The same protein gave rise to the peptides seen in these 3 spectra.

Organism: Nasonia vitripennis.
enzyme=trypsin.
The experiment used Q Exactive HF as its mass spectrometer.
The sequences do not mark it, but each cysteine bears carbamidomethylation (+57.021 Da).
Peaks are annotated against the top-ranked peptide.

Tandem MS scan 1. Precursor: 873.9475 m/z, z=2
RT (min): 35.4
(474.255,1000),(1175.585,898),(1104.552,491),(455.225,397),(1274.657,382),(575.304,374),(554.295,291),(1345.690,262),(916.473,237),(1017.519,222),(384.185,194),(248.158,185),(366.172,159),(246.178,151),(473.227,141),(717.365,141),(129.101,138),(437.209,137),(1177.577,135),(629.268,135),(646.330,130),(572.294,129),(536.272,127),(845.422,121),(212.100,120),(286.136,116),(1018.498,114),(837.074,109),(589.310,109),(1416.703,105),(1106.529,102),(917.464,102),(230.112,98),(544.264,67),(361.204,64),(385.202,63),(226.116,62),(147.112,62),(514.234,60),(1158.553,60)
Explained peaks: y1 147.112 | y2 248.158 | y4 474.255 | y5 575.304 | y6 646.330 | y7 717.365 | y8 845.422 | y9 916.473 | y10 1017.519 | y11 1104.552 | y12 1175.585 | y13 1274.657 | y14 1345.690 | y15 1416.703 | b3 230.112 | b6 473.227 | b7 572.294 | y1-H2O 129.101 | y11-NH3++ 544.264 | y12-NH3 1158.553 | b3-H2O 212.100 | b5-H2O 384.185 | b6-H2O 455.225 | b7-H2O 554.295
Candidate: GTATAAVASTAQAATPETK
ID confidence: 99%

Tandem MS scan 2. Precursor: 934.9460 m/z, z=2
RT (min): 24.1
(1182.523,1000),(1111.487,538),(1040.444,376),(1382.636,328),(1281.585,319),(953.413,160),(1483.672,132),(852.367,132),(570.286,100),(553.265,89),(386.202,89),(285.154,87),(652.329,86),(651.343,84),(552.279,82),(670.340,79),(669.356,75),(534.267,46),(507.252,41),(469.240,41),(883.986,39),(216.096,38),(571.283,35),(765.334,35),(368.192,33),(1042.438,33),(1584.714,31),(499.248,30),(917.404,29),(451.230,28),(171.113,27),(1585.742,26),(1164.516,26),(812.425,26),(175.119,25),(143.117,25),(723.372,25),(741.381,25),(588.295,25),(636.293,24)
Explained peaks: y1 175.119 | y5 507.252 | y6 636.293 | y7 765.334 | y8 852.367 | y9 953.413 | y10 1040.444 | y11 1111.487 | y12 1182.523 | y13 1281.585 | y14 1382.636 | y15 1483.672 | y16 1584.714 | b2 171.113 | b3 285.154 | b4 386.202 | b6 588.295 | y12-H2O 1164.516 | b4-H2O 368.192 | b5-H2O 469.240 | b6-H2O 570.286 | b7-H2O 669.356 | b7-NH3 670.340 | b8-NH3 741.381 | a2 143.117 | int NT 216.096
Candidate: VANTTTVAASTSEESSSAR
ID confidence: 99%

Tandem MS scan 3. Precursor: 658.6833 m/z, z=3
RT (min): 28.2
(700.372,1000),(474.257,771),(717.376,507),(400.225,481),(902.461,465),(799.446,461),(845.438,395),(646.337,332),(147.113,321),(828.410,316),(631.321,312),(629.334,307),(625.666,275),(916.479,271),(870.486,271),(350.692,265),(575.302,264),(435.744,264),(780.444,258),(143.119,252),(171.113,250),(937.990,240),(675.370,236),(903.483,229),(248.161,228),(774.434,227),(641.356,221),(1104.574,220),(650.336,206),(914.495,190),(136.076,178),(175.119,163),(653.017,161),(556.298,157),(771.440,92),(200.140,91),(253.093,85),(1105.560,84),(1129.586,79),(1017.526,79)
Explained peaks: y1 147.113 | y2 248.161 | y4 474.257 | y5 575.302 | y6 646.337 | y7 717.376 | y8 845.438 | y9 916.479 | y10 1017.526 | y11 1104.574 | b7 629.334 | b8 700.372 | b8++ 350.692 | b9 799.446 | b9++ 400.225 | b10 870.486 | b10++ 435.744 | b13 1129.586 | y8-NH3 828.410 | b13-H2O++ 556.298 | precursor-NH3+++ 653.017 | int AV-CO 143.119 | int AV 171.113
Candidate: ARGTATAAVASTAQAATPETK
ID confidence: 99%

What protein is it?
Uncharacterized protein (100677997, A0A7M7IVL4).

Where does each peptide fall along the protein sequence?
ARGTATAAVASTAQAATPETK (762-782), GTATAAVASTAQAATPETK (764-782), VANTTTVAASTSEESSSAR (791-809).

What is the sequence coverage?
The peptides cover 40 of the 816 residues, i.e. 5%.